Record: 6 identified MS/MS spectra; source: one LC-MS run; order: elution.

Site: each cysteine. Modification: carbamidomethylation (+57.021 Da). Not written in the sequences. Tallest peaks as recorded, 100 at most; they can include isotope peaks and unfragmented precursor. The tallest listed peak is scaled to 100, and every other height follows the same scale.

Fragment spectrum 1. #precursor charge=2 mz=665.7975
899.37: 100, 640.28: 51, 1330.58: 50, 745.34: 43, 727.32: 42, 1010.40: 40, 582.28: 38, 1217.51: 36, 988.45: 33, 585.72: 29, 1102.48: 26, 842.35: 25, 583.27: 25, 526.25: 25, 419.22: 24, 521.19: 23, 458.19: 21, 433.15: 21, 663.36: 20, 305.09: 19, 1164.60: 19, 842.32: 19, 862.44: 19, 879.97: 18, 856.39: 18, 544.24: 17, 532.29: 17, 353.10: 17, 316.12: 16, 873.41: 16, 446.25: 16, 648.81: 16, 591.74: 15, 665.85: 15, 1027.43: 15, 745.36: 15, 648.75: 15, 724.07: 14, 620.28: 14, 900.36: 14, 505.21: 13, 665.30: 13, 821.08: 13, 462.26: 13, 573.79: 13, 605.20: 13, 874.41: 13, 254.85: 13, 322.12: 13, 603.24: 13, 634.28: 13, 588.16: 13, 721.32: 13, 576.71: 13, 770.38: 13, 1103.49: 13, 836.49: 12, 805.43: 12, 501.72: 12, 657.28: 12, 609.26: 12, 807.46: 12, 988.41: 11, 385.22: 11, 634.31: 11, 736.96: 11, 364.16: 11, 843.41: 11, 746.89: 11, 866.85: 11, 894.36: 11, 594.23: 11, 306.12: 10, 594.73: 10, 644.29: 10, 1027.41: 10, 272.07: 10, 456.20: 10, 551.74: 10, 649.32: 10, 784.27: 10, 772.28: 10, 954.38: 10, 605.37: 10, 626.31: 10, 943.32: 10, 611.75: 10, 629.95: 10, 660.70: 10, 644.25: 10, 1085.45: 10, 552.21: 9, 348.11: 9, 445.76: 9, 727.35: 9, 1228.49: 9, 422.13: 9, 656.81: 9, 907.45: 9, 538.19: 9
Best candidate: IDNDQYYGQSK 99%
Measured neutral mass: 1329.580 Da
Assignments:
- y4, 419.22
- y5, 582.28
- y6, 745.36
- y7, 873.41
- y8, 988.45
- y9, 1102.48
- y9^2+, 551.74
- y10, 1217.51
- y10^2+, 609.26
- b4, 458.19
- y6-18, 727.35
- y7-17, 856.39
- y9-17, 1085.45
- b7-18, 894.36
- precursor-17^2+, 657.28
- y7 M+1, 874.41
- y9 M+1, 1103.49

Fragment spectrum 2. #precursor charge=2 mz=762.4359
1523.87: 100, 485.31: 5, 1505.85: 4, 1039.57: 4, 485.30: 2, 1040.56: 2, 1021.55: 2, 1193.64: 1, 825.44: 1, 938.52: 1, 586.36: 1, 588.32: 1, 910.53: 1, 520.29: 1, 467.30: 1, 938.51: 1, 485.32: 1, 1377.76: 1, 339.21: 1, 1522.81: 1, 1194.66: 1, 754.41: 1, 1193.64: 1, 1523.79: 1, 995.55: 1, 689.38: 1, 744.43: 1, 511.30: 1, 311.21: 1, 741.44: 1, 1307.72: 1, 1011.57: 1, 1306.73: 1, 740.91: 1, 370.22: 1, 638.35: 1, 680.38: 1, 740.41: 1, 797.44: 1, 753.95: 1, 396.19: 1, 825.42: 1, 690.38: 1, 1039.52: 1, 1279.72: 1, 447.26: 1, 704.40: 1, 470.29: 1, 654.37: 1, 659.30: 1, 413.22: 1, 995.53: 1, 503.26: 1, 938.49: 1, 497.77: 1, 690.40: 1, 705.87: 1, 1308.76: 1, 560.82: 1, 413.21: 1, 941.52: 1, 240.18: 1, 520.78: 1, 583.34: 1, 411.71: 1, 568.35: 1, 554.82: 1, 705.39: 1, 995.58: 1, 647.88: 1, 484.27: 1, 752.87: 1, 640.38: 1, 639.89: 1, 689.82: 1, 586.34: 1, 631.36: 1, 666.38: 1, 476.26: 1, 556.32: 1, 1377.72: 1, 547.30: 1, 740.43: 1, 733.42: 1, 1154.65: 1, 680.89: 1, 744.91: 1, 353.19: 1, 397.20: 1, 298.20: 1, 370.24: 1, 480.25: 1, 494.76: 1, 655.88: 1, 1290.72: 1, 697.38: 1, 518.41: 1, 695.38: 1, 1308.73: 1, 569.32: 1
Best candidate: VNRVNNQLTPGIAK 90%
Protein match: T9SS C-terminal target domain-containing protein (D1632_04240, A0A3M7LG79)
Measured neutral mass: 1522.857 Da
Assignments:
- y5, 485.31
- y6, 586.36
- y11, 1154.65
- y12^2+, 655.88
- b3, 370.22
- b5, 583.34
- b6, 697.38
- b7, 825.44
- b7^2+, 413.22
- b8, 938.52
- b9, 1039.57
- b9^2+, 520.29
- b11, 1193.64
- b12, 1306.73
- b13, 1377.76
- b13^2+, 689.38
- y4-18, 370.24
- y6-18, 568.35
- y11-17^2+, 569.32
- b3-17, 353.19
- b9-18, 1021.55
- b11-18^2+, 588.32
- b13-18^2+, 680.38
- a7, 797.44
- a8, 910.53
- a9, 1011.57
- precursor, 1523.87
- b11 M+1, 1194.66

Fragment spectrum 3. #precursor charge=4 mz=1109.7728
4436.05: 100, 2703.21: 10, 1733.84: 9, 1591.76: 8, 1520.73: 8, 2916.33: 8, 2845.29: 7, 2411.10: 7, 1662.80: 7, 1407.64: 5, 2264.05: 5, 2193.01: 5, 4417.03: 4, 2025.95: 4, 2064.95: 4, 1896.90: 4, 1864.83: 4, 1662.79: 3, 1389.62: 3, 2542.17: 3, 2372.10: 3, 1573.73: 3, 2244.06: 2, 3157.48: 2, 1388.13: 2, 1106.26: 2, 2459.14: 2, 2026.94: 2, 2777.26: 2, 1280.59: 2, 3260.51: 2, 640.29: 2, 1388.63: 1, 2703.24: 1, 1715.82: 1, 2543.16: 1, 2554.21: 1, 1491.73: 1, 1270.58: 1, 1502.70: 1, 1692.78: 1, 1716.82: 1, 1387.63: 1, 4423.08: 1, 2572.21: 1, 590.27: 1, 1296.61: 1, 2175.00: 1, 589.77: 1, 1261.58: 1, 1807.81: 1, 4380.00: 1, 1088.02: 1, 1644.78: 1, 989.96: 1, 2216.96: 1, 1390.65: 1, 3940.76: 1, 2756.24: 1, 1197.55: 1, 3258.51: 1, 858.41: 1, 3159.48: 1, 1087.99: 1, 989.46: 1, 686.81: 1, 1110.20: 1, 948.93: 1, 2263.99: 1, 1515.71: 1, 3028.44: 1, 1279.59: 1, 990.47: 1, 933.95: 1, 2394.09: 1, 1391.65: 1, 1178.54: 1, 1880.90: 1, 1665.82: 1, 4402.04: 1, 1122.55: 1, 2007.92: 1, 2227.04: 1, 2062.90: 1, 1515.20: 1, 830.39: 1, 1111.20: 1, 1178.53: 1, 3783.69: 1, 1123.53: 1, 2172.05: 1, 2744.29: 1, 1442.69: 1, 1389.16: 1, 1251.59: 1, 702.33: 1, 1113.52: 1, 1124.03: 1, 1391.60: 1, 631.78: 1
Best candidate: RPNGYNQSNFTQIAAAYEFAQSIGDYSTNSPNHHGTPPQR 90%
Measured neutral mass: 4435.062 Da
Assignments:
- y13, 1442.69
- y15, 1692.78
- y16, 1807.81
- y17, 1864.83
- y18^2+, 989.46
- y19, 2064.95
- y20, 2193.01
- y21, 2264.05
- y22, 2411.10
- y23^2+, 1270.58
- y24, 2703.21
- y25^2+, 1387.63
- y26, 2845.29
- y27, 2916.33
- y28^2+, 1515.20
- y29, 3157.48
- y30, 3258.51
- b6, 702.33
- b7, 830.39
- b10, 1178.54
- b10^2+, 589.77
- b11, 1279.59
- b11^2+, 640.29
- b12, 1407.64
- b13, 1520.73
- b14, 1591.76
- b15, 1662.80
- b16, 1733.84
- b17, 1896.90
- b18, 2025.95
- b20, 2244.06
- b21, 2372.10
- b22, 2459.14
- b23, 2572.21
- b25, 2744.29
- y10-17, 1123.53
- y20-18, 2175.00
- y20-18^2+, 1087.99
- y22-17, 2394.09
- y22-17^2+, 1197.55
- y25-18, 2756.24
- b11-18, 1261.58
- b11-17^2+, 631.78
- b12-18, 1389.62
- b13-18, 1502.70
- b14-18, 1573.73
- b15-18, 1644.78
- b16-18, 1715.82
- b16-18^2+, 858.41
- b18-18, 2007.92
- b20-17, 2227.04
- b20-18^2+, 1113.52
- b23-18, 2554.21
- a11, 1251.59
- precursor, 4436.05
- b10^2+ M+1, 590.27
- y18^2+ M+1, 989.96
- y18^2+ M+2, 990.47
- y25^2+ M+1, 1388.13
- y25^2+ M+2, 1388.63
- y28^2+ M+1, 1515.71
- b16-18 M+1, 1716.82
- b18 M+1, 2026.94

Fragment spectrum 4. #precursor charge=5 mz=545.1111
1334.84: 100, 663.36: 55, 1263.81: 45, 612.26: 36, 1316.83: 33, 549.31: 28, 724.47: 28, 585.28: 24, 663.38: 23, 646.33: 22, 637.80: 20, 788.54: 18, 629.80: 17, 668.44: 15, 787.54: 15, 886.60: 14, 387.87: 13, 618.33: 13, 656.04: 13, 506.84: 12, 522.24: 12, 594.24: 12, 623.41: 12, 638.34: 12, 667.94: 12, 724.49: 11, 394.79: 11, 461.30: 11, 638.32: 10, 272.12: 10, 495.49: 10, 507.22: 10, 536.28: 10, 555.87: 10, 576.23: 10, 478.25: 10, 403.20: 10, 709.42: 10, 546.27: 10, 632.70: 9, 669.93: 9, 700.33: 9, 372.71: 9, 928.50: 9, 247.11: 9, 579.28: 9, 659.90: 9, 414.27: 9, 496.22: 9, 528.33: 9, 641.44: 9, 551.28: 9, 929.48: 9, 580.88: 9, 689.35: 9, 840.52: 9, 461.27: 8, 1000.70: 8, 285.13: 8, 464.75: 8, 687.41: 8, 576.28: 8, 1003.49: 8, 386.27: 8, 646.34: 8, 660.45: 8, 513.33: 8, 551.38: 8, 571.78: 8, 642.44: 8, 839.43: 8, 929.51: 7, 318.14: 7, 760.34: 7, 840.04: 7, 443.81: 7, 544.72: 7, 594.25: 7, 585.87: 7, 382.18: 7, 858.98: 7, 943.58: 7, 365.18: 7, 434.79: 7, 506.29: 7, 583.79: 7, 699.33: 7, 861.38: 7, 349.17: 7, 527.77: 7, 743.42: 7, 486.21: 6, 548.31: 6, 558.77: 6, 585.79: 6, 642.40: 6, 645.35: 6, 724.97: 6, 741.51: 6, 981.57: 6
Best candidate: VQHIANPPADGSSIAYTLVKVVSKVK 90%
Measured neutral mass: 2720.519 Da
Assignments:
- y4, 461.30
- y7, 787.54
- y8, 886.60
- y8^2+, 443.81
- y11, 1263.81
- y12, 1334.84
- y13^2+, 724.47
- y19^2+, 981.57
- b5, 549.31
- b6, 663.36
- b9, 928.50
- b9^2+, 464.75
- b13^2+, 637.80
- y6-18, 641.44
- y8-18^2+, 434.79
- y11-18^2+, 623.41
- y12-18, 1316.83
- b6-18, 645.35
- b6-17, 646.33
- b12-18^2+, 585.28
- internal-KVVS, 414.27
- y6-18 M+1, 642.44
- y13^2+ M+1, 724.97
- b9 M+1, 929.51

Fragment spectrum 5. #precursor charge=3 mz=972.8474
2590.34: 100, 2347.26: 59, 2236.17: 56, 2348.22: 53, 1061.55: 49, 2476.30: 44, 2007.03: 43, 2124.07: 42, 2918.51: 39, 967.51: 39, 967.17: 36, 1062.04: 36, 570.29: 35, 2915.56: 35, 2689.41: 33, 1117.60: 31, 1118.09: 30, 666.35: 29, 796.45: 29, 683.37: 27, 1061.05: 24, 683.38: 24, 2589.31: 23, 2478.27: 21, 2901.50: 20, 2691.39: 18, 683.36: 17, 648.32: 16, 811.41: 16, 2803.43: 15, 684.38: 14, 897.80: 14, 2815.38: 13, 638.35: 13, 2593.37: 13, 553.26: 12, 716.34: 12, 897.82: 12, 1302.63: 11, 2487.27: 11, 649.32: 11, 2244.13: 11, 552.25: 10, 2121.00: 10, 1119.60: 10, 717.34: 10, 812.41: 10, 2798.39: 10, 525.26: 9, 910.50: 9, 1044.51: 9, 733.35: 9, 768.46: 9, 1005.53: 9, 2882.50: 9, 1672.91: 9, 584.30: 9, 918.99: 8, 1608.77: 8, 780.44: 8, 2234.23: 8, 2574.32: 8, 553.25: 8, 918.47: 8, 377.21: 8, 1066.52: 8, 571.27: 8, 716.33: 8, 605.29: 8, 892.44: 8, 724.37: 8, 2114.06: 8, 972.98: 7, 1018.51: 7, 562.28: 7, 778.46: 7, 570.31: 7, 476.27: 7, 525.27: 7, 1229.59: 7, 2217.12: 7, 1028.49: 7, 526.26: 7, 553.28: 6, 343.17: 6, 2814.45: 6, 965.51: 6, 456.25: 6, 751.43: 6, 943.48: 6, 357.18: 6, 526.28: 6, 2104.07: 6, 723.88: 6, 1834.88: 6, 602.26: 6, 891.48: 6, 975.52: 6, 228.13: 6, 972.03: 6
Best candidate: LNVNELINGNYLISLDLDNGQKVTEK 99%
Measured neutral mass: 2915.520 Da
Assignments:
- y3, 377.21
- y4, 476.27
- y9, 1018.51
- y13^2+, 723.88
- y15, 1672.91
- y17^2+, 975.52
- y18, 2007.03
- y19^2+, 1061.05
- y20^2+, 1117.60
- y21, 2347.26
- y22, 2476.30
- y23, 2590.34
- y24, 2689.41
- y25, 2803.43
- b2, 228.13
- b5, 570.29
- b6, 683.37
- b7, 796.45
- b8, 910.50
- y11-17, 1229.59
- y19-17, 2104.07
- y20-17, 2217.12
- b5-17, 553.26
- b6-17, 666.35
- b7-18, 778.46
- a7, 768.46
- precursor-17^3+, 967.17
- internal-NEL, 357.18
- precursor-17^3+ M+1, 967.51
- y19^2+ M+1, 1061.55
- y20^2+ M+1, 1118.09

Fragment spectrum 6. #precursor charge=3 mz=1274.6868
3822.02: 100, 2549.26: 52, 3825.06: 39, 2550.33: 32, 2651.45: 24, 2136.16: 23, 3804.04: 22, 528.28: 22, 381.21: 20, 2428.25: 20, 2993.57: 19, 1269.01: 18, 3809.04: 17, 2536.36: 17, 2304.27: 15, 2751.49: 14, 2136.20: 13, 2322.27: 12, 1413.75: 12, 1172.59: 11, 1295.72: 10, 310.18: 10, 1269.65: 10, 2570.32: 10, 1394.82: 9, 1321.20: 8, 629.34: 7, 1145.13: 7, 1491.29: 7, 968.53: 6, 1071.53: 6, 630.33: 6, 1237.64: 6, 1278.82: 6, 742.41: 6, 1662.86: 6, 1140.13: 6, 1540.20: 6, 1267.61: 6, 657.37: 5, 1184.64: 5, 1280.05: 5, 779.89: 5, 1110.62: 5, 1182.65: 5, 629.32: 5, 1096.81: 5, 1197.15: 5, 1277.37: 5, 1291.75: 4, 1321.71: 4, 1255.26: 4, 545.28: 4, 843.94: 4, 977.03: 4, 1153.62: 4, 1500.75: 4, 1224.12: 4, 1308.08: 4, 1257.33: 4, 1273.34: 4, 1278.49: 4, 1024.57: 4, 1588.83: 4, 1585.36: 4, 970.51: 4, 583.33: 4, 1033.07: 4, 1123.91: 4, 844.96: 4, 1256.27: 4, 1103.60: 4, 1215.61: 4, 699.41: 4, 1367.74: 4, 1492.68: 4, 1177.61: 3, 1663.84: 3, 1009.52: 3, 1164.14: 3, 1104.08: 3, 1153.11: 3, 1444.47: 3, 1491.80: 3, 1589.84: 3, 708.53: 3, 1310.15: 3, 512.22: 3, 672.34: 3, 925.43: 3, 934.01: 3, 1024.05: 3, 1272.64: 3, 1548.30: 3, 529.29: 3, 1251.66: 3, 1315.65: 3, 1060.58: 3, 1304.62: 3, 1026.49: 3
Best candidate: TIGNITLQQNVIVLNDQSIASVSQITNQSLTFAYK 90%
Protein match: DUF4403 family protein (D1632_02545, A0A3M7LI18)
Measured neutral mass: 3821.039 Da
Assignments:
- y2, 310.18
- y3, 381.21
- y4, 528.28
- y5, 629.32
- y6, 742.41
- y9, 1071.53
- y10, 1172.59
- y12, 1413.75
- y13, 1500.75
- y15^2+, 843.94
- y22, 2428.25
- y27^2+, 1491.29
- b11, 1182.65
- b12, 1295.72
- b13, 1394.82
- b20, 2136.16
- b22, 2322.27
- b26, 2751.49
- b28, 2993.57
- y18-18^2+, 970.51
- b22-18, 2304.27
- precursor-17^3+, 1269.01
- precursor, 3822.02
- y27^2+ M+1, 1491.80

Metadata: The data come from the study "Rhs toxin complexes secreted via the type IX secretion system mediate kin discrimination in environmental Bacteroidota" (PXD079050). The sample derives from Chryseobacterium nematophagum. Recorded for this sample: material: culture supernatant (secreted proteins); genotype: wild type; time: overnight culture; extract: TCA precipitation. The digest was prepared with trypsin. Mass spectrometer: timsTOF HT.